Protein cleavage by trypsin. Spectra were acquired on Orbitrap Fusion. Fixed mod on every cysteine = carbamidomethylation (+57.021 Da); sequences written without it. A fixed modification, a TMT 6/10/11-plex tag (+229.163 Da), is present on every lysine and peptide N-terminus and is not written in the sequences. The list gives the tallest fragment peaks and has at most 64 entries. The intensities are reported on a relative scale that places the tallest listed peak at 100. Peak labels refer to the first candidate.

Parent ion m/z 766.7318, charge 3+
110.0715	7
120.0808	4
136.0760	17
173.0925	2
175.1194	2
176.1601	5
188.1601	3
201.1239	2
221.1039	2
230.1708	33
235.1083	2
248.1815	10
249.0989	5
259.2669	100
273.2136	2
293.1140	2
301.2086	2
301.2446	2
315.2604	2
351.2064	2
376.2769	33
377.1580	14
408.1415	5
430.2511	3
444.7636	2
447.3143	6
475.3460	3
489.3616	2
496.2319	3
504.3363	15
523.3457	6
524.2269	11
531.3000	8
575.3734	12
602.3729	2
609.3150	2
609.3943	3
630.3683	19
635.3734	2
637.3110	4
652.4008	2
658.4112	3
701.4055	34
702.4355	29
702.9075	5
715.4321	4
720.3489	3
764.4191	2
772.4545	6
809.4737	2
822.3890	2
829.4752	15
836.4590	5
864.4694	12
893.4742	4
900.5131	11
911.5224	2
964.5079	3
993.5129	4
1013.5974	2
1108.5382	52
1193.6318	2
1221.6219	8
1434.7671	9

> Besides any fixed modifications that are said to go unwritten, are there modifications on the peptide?
Yes, record oxidation on M15.

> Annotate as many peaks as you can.
m/z 376.28: y1
m/z 447.31: y2
m/z 504.34: y3
m/z 575.37: y4
m/z 836.46: y7
m/z 893.47: y8
m/z 964.51: y9
m/z 301.21: b1
m/z 430.25: b2
m/z 531.30: b3
m/z 630.37: b4
m/z 701.41: b5
m/z 864.47: b6
m/z 993.51: b7
m/z 1108.54: b8
m/z 1221.62: b9
m/z 658.41: y5-CH4SO
m/z 715.43: y6-CH4SO
m/z 772.45: y7-CH4SO
m/z 829.48: y8-CH4SO
m/z 900.51: y9-CH4SO
m/z 1013.60: y10-CH4SO
m/z 273.21: a1
m/z 602.37: a4
m/z 1193.63: a9
m/z 201.12: int(TV)
m/z 235.11: int(AY)
m/z 293.11: int(YE)
m/z 408.14: int(YED)
m/z 136.08: imm Y
m/z 230.17: whole tag

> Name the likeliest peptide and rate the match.
1. AETVAYEDLLAGGGM(+15.99)AGAK	90%

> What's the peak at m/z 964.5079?
The annotation at m/z 964.5079 is y9, which stands for the last 9 residues (AGGGMAGAK), charge 1+.

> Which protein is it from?
Ribosome-binding ATPase YchF (ychF, P37518), residues 322 to 340.

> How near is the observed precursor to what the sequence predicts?
Compared with the calculated m/z (766.7399), the error amounts to -10.6 ppm.

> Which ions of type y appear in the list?
y1, y2, y3, y4, y7, y8 and y9.